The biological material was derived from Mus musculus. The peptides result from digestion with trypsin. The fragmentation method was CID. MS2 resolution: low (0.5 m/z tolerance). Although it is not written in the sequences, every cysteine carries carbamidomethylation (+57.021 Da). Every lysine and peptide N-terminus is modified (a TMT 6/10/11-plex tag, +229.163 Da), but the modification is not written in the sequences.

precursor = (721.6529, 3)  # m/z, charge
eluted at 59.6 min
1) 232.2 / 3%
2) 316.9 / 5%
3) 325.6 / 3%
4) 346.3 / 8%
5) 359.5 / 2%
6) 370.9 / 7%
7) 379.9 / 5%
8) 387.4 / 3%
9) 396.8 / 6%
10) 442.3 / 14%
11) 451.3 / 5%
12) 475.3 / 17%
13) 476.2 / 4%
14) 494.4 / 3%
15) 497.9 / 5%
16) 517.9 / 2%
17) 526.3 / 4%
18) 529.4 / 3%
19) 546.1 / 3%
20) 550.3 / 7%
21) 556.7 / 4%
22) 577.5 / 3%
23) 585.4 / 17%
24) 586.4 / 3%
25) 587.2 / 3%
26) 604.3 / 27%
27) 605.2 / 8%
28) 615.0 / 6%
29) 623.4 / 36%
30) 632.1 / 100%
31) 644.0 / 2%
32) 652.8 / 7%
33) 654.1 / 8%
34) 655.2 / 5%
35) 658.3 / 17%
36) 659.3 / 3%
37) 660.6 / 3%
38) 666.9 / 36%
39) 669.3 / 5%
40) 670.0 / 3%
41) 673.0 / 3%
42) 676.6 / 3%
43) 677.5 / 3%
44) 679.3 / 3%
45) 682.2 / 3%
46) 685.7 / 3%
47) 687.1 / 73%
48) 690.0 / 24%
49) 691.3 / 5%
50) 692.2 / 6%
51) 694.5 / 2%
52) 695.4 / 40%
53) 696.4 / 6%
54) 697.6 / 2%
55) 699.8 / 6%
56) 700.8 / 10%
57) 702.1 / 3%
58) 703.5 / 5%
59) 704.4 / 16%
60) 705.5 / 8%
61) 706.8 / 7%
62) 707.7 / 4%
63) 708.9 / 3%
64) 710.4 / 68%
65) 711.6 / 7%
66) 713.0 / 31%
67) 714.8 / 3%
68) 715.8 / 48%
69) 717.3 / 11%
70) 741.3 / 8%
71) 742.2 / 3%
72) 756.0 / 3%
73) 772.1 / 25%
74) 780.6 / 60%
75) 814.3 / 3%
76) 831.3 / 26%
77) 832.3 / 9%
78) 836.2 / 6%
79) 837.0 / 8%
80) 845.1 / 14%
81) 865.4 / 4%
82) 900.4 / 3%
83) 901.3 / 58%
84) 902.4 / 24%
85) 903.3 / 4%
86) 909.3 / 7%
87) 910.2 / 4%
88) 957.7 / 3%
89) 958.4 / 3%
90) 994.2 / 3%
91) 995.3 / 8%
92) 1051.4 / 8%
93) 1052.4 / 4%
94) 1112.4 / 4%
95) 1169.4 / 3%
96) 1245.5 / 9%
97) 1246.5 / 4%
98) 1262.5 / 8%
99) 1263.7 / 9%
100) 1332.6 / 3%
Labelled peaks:
  232.2 y2
  346.3 y3
  475.3 y4
  604.3 y5
  717.3 y6
  831.3 y7
  1051.4 y9
  526.3 y9²⁺
  1262.5 y11
  632.1 y11²⁺
  494.4 b2
  741.3 b4
  901.3 b5
  1112.4 b7
  1169.4 b8
  585.4 b8²⁺
  1332.6 b9
  666.9 b9²⁺
  780.6 b11²⁺
  845.1 b12²⁺
  995.3 b15²⁺
  1245.5 y11-NH3
  715.8 parent-H2O³⁺
  605.2 y5 13C
  742.2 b4 13C
  832.3 y7 13C
  902.4 b5 13C
  1052.4 y9 13C
  1246.5 y11-NH3 13C
What it could be:
  YTCSCPNGYNLEENGR - very strong, 99%
Monoisotopic mass: 2161.9360 Da | Mass error: +0.4 ppm | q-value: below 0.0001 | Source protein: Very low-density lipoprotein receptor (Vldlr, P98156) | Neutral mass: 2161.937 Da | Order taken from the database: Y1-T2, C3-S4, P6-N7